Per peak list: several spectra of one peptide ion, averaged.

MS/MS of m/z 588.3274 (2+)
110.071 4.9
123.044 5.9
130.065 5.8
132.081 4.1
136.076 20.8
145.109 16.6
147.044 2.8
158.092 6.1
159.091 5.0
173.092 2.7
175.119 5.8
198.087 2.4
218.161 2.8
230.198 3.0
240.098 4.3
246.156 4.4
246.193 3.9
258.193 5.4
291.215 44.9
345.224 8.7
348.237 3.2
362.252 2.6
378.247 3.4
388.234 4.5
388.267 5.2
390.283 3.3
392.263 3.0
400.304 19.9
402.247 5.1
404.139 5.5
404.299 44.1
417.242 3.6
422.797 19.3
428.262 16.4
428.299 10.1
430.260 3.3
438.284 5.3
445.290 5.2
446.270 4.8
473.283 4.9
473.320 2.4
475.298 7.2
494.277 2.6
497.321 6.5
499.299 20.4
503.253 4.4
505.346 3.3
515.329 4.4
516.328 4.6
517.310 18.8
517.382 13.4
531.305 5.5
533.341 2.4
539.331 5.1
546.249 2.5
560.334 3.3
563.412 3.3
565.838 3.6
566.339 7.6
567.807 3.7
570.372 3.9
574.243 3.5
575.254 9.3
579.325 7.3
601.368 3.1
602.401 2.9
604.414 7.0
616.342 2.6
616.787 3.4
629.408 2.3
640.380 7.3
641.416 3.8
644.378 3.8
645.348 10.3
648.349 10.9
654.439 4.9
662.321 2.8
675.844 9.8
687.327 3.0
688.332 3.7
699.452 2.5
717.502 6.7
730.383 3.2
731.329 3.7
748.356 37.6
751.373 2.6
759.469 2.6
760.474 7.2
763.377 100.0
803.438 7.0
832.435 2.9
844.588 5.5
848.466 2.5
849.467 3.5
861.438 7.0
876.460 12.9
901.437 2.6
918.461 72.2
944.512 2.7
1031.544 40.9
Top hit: [iTRAQ4plex]-IGIC[Carbamidomethyl]GWLGR (99%)
Modified residues: an iTRAQ 4-plex tag on the N-terminus and carbamidomethylation on C4
Formula: C50[13C]3H86N15[15N]O12S
Monoisotopic mass: 1174.6403 Da
Explained intensity: 26%
Annotation: y1 +R (175.119) | y3 +LG (345.224) | y4 +W (531.305) | y6 +C[Carbamidomethyl]G (748.356) | y7 +I (861.438) | y8 +G (918.461) | b1 +[iTRAQ4plex]-I (258.193) | b3 +GI (428.299) | b5 +C[Carbamidomethyl]G (645.348) | b7 +WL (944.512) | y1-NH3 (158.092) | y6-NH3 (731.329) | y8-NH3 (901.437) | a1 (230.198) | a3 (400.304) | precursor-H2O^2+ (579.325) | internal C[Carbamidomethyl]GW (404.139) | Imm-W (159.091) | cleaved tag (145.109)

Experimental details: Biological source: Plasmodium falciparum. Fragment ions were generated by HCD.